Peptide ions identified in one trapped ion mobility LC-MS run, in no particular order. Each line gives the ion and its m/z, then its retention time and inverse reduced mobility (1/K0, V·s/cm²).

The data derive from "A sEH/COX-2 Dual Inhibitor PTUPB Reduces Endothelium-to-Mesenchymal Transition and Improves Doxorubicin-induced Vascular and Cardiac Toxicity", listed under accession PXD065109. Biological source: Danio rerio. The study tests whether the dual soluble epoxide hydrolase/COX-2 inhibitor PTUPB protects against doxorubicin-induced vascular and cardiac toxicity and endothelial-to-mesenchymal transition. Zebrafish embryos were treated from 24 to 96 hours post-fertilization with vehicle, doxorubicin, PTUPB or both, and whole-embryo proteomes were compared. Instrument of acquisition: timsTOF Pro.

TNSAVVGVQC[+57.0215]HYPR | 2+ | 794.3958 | 26.7 min | 1.051
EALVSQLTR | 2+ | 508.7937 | 33.3 min | 0.819
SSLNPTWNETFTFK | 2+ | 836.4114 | 66.6 min | 1.030
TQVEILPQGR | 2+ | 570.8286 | 52.5 min | 0.844
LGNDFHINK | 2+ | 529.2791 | 26.9 min | 0.824
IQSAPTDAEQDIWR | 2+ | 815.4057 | 55.2 min | 1.003
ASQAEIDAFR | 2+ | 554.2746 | 30.0 min | 0.832
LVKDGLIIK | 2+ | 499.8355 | 31.5 min | 0.850
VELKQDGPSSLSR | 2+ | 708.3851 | 25.1 min | 0.968
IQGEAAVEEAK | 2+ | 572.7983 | 22.9 min | 0.865
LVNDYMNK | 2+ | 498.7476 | 25.3 min | 0.808
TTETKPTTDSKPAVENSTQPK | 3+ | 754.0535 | 19.8 min | 0.889
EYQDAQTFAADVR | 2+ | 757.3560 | 48.9 min | 0.986
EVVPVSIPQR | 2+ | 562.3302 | 54.6 min | 0.830
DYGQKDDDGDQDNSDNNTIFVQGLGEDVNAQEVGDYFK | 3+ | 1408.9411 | 65.1 min | 1.074
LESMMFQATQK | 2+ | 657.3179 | 56.9 min | 0.923
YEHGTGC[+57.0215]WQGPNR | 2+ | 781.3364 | 22.9 min | 0.934
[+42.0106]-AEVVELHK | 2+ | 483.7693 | 31.8 min | 0.804
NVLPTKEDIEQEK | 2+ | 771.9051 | 59.8 min | 0.999
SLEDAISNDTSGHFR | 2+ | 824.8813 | 62.7 min | 1.069
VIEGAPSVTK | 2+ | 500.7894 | 25.0 min | 0.802
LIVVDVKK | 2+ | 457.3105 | 28.7 min | 0.795
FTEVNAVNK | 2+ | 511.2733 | 24.1 min | 0.798
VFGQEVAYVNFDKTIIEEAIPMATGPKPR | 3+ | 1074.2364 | 68.4 min | 1.257
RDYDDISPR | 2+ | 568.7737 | 22.8 min | 0.892
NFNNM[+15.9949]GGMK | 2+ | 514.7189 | 20.1 min | 0.792
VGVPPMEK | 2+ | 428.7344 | 26.8 min | 0.727
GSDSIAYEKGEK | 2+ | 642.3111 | 19.7 min | 0.925
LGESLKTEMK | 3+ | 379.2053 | 25.7 min | 0.746
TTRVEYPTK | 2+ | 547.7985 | 20.7 min | 0.841
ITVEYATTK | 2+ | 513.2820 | 27.0 min | 0.815
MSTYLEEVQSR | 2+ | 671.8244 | 52.9 min | 0.932
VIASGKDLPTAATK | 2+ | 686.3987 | 25.9 min | 0.980
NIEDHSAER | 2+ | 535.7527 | 16.1 min | 0.851
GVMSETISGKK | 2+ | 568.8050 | 23.1 min | 0.863
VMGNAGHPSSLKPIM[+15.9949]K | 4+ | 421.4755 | 24.2 min | 0.770
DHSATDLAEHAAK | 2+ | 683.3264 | 21.5 min | 0.938
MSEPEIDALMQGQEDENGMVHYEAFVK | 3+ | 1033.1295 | 67.7 min | 1.015
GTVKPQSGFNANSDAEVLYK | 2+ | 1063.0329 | 62.8 min | 1.180
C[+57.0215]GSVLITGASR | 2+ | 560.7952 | 28.4 min | 0.821
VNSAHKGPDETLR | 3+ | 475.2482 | 18.7 min | 0.741
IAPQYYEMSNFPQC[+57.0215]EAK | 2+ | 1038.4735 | 54.8 min | 1.160
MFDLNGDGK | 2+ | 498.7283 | 32.2 min | 0.813
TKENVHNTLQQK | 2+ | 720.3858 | 17.2 min | 0.957
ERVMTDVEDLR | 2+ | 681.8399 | 63.4 min | 0.947
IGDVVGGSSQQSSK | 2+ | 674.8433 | 21.8 min | 0.905